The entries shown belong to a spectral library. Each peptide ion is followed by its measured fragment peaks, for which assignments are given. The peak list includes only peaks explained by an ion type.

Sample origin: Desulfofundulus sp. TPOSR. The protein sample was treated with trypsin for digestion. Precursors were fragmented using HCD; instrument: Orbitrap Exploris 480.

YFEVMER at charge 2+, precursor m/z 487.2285
(102.056 : 1) = imm. E
(104.053 : 2) = imm. M
(112.087 : 1) = imm. R-NH3
(120.081 : 33) = imm. F
(136.076 : 100) = imm. Y
(158.093 : 1) = y1-NH3
(175.119 : 13) = y1
(201.124 : 1) = int(EV-CO)
(229.120 : 2) = int(EV)
(249.125 : 4) = int(FE-CO)
(261.091 : 2) = int(ME)
(277.119 : 5) = int(FE)
(283.145 : 59) = a2
(287.135 : 2) = y2-NH3
(304.163 : 3) = y2
(311.140 : 12) = b2
(376.187 : 1) = int(FEV)
(418.177 : 6) = y3-NH3
(435.203 : 16) = y3
(440.181 : 3) = b3
(517.247 : 1) = y4-NH3
(534.272 : 37) = y4
(645.303 : 11) = y5-H2O
(663.315 : 100) = y5
(793.361 : 1) = y6-NH3
(810.384 : 45) = y6
Match probability: 99%